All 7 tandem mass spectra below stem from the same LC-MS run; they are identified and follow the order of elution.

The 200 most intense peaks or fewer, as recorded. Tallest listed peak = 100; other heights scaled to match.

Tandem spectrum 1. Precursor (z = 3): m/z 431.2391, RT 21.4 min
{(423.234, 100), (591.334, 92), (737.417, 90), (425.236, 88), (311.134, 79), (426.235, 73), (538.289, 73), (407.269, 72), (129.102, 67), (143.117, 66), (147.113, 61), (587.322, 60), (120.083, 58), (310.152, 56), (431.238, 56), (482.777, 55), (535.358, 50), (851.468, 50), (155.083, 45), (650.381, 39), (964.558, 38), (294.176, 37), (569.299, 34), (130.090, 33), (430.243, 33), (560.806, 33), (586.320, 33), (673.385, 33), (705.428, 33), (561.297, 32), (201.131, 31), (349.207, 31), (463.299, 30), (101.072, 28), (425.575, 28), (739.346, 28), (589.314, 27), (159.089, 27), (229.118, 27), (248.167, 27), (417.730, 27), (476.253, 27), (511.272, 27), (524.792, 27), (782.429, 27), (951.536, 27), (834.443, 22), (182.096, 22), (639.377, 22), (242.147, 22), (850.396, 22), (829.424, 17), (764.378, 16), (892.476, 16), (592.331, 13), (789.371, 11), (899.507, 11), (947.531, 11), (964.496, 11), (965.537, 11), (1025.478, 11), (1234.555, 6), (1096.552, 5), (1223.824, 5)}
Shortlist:
1. QAQLNSDKLFK: high
Mods: none
Monoisotopic mass: 1290.6932 Da
Error: +1.8 ppm
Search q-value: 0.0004
Observed mass: 1290.695 Da
Fragment matches:
a(1) 101.072
imm. F 120.083
y(1)-H2O 129.102
y(1) 147.113
b(2)-H2O 182.096
y(2) 294.176
b(3)-H2O 310.152
b(3)-NH3 311.134
y(3) 407.269
b(4)-H2O 423.234
prec-H2O³⁺ 425.236
prec³⁺ 431.238
y(8)²⁺ 482.777
y(4) 535.358
y(9)-NH3²⁺ 538.289
y(5) 650.381
y(6) 737.417
b(7)-H2O 739.346
y(7)-NH3 834.443
y(7) 851.468
y(8)-NH3 947.531
y(8) 964.558

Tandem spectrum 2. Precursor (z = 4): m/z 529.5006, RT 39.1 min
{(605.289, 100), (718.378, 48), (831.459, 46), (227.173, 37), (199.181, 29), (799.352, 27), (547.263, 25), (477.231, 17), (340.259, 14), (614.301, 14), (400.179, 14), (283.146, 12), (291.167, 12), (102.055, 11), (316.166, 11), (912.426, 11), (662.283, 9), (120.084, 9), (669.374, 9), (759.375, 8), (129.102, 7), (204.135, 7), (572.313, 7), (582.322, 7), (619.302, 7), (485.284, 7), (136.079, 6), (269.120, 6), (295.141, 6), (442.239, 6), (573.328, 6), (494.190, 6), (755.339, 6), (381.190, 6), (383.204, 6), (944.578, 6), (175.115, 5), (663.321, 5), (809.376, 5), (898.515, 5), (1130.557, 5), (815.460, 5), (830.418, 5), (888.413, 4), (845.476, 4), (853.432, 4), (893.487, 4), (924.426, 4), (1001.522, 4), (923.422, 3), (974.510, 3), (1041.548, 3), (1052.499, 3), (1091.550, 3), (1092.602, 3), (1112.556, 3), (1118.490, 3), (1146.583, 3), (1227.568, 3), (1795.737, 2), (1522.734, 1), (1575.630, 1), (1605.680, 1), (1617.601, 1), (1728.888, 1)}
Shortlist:
1. VSKDAEEEPAFLHDGWER: fairly high
Mods: none
Monoisotopic mass: 2113.9705 Da
Error: +1.3 ppm
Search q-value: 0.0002
Protein match: Uncharacterized protein LOC109053368 (LOC109053368, A0A9Q9V020)
Taxon: Cyprinus carpio
Observed mass: 2113.973 Da
Fragment matches:
imm. E 102.055
imm. F 120.084
int PAF 316.166
y(6)²⁺ 400.179
y(4) 547.263
y(10)-H2O²⁺ 605.289
y(10)²⁺ 614.301
y(5) 662.283
y(6) 799.352
b(8) 888.413
y(7) 912.426
y(9) 1130.557
y(10) 1227.568

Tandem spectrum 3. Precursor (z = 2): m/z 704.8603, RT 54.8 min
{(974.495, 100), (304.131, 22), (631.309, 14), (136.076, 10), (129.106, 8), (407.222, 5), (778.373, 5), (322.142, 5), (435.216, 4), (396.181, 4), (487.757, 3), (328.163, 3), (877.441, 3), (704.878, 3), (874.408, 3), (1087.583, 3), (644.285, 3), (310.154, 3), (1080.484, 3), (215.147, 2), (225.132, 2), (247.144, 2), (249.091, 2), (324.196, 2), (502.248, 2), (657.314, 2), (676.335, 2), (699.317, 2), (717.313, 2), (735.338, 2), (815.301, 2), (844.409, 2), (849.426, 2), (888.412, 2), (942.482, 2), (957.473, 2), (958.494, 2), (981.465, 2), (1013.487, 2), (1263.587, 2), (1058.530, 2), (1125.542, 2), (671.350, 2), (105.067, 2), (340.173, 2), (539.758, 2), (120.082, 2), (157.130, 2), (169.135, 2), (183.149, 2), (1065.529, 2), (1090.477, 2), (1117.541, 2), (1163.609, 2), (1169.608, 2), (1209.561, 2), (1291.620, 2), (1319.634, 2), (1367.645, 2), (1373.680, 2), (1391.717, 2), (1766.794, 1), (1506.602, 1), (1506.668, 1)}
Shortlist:
1. GTYIPVFPTEER: high
Mods: none
Monoisotopic mass: 1407.7034 Da
Error: +1.9 ppm
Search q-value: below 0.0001
Observed mass: 1407.706 Da
Fragment matches:
imm. F 120.082
imm. Y 136.076
int VF 247.144
b(3)-H2O 304.131
b(3) 322.142
b(4) 435.216
y(8)²⁺ 487.757
y(5) 631.309
y(11)²⁺ 676.335
y(6) 778.373
y(7) 877.441
y(8)-NH3 957.473
b(9)-H2O 958.494
y(8) 974.495
y(9) 1087.583

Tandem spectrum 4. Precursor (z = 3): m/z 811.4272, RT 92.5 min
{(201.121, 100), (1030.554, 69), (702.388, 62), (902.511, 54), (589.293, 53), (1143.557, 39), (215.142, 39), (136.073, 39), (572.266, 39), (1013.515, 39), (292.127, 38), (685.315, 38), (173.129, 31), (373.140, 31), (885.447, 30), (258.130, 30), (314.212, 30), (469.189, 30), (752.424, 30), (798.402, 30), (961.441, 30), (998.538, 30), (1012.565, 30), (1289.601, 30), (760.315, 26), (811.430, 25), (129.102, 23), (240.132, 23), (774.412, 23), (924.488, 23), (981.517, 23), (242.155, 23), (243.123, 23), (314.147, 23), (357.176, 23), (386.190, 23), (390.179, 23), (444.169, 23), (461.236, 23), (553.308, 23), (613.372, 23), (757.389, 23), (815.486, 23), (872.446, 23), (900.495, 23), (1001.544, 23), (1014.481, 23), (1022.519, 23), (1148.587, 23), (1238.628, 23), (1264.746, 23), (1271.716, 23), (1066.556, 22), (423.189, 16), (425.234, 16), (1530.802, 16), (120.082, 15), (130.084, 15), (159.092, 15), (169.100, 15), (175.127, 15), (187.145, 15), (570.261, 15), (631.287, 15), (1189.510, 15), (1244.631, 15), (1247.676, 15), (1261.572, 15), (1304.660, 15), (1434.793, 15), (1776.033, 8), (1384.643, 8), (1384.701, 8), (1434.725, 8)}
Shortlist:
1. SILAQEDQIYQLQSILQANEK: fairly high
Mods: none
Monoisotopic mass: 2431.2595 Da
Error: +0.1 ppm
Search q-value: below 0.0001
Observed mass: 2431.260 Da
Fragment matches:
imm. Y 136.073
a(2) 173.129
b(2) 201.121
b(3) 314.212
int QED 373.140
y(4) 461.236
y(5)-NH3 572.266
y(5) 589.293
y(6) 702.388
b(7) 757.389
y(13)²⁺ 774.412
y(7) 815.486
b(8) 885.447
y(8) 902.511
b(9)-NH3 981.517
b(9) 998.538
y(9)-H2O 1012.565
y(9)-NH3 1013.515
y(9) 1030.554
b(10)-H2O 1143.557
y(11) 1271.716
b(12)-H2O 1384.701
y(12) 1434.793
b(13) 1530.802

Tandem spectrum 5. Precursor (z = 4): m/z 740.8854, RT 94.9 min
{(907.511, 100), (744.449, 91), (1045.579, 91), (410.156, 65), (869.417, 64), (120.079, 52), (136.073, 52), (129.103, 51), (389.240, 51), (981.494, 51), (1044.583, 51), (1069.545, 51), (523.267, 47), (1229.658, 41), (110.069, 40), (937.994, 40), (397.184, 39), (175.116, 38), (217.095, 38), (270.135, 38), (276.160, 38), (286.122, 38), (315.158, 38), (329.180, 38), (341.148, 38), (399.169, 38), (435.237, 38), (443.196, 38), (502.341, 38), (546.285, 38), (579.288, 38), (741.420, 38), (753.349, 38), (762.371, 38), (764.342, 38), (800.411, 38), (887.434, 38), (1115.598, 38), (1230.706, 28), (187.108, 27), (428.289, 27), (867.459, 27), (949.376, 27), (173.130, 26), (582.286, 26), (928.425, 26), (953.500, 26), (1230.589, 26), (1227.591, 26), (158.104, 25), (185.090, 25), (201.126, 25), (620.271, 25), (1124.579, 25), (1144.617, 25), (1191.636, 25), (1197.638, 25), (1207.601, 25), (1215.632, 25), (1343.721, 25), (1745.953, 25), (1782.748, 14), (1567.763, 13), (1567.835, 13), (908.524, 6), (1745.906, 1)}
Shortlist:
1. TVLQSPSSSISEEVSSLNAHYLELLTR: fairly high
Mods: none
Monoisotopic mass: 2959.5138 Da
Error: -0.5 ppm
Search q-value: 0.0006
Observed mass: 2959.512 Da
Fragment matches:
imm. H 110.069
imm. Y 136.073
a(2) 173.130
y(1) 175.116
b(2) 201.126
int LQS 329.180
y(4) 502.341
y(6) 744.449
b(8) 800.411
b(9)-H2O 869.417
b(9) 887.434
y(7) 907.511
y(8) 1044.583
b(11)-H2O 1069.545
y(9) 1115.598
y(20)²⁺ 1124.579
y(22)-H2O²⁺ 1207.601
y(10) 1229.658

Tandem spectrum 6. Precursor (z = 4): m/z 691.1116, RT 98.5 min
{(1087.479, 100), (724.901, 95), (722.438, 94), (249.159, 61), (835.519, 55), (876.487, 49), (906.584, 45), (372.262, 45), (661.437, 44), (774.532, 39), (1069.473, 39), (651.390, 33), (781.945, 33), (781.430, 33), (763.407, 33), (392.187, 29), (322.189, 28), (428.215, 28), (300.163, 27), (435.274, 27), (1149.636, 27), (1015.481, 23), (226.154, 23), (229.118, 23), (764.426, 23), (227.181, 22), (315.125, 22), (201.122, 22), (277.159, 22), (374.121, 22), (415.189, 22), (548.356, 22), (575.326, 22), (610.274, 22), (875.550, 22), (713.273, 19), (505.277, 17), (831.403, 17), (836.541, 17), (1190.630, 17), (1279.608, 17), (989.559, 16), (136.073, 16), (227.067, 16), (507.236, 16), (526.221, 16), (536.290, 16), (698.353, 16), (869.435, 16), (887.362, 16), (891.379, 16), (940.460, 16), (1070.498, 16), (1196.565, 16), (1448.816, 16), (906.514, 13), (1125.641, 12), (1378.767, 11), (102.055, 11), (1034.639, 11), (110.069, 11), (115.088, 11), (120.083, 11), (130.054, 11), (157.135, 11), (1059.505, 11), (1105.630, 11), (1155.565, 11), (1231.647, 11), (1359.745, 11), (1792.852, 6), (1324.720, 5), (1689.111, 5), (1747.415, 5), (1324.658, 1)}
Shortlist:
1. LSVGLEDEEDIIADLDQALAAAHPKK: fairly high
Mods: none
Monoisotopic mass: 2760.4182 Da
Error: -0.3 ppm
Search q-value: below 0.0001
Observed mass: 2760.417 Da
Fragment matches:
imm. E 102.055
imm. H 110.069
b(2) 201.122
y(3) 372.262
int EDE 374.121
int LDQA 428.215
y(11)²⁺ 575.326
y(6) 651.390
y(7) 722.438
y(14)²⁺ 724.901
y(15)²⁺ 781.430
y(8) 835.519
b(10)-H2O 1069.473
b(10) 1087.479
y(11) 1149.636
y(23)²⁺ 1231.647
y(25)²⁺ 1324.658
y(13)-H2O 1359.745
y(14) 1448.816

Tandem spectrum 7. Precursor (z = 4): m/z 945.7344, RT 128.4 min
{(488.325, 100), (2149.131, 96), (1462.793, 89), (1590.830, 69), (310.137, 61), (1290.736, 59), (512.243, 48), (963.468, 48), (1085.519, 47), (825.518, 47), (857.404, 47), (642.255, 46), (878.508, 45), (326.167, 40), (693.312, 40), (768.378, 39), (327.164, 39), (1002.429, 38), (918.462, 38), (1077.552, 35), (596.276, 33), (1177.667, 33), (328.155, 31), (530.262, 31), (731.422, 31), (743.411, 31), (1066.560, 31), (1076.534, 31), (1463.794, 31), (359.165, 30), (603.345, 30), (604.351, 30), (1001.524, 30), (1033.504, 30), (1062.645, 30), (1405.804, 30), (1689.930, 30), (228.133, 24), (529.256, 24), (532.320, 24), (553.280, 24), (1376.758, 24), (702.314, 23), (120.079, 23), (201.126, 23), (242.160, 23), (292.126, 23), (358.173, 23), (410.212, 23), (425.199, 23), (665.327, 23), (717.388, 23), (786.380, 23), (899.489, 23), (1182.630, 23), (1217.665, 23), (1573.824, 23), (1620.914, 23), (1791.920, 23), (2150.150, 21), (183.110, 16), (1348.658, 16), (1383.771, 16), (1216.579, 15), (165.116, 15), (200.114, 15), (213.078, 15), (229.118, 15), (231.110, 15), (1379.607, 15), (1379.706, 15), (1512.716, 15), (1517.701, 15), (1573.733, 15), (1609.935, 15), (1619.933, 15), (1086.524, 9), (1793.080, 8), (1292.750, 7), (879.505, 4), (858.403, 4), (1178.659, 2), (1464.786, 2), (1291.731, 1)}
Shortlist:
1. DLPTEPPYTAYVGNLPFNTVQGDIDAIFKDLSIR: fairly high
Mods: none
Monoisotopic mass: 3778.9094 Da
Error: -0.2 ppm
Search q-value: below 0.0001
Observed mass: 3778.908 Da
Fragment matches:
imm. F 120.079
a(2) 201.126
b(2) 229.118
b(3) 326.167
y(4) 488.325
int PPYTA 530.262
int PYTAY 596.276
y(5) 603.345
y(7) 878.508
y(7) isotope 879.505
y(9) 1062.645
y(19)-NH3²⁺ 1066.560
b(10) 1085.519
b(10) isotope 1086.524
y(10) 1177.667
y(11) 1290.736
y(11) isotope 1291.731
y(13) 1462.793
y(13) isotope 1463.794
y(13) 2nd isotope 1464.786
y(14)-NH3 1573.824
y(14) 1590.830
y(15) 1689.930
y(19) 2149.131
y(19) isotope 2150.150

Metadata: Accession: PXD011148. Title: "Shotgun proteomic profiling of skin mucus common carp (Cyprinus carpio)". Organism(s): Cyprinus carpio. Mucus solubilized in urea/thiourea/CHAPS lysis buffer, sonicated; 1D SDS-PAGE, silver staining, in-gel trypsin digestion; nano-LC on a 25 cm PepMap C18 column, TripleTOF 5600+ with IDA library runs and SWATH quantification. Conditions of this sample: material: skin mucus; treatment: non-exposed control; group: non-exposed control. Proteolytic enzyme: trypsin. The instrument was TripleTOF 5600.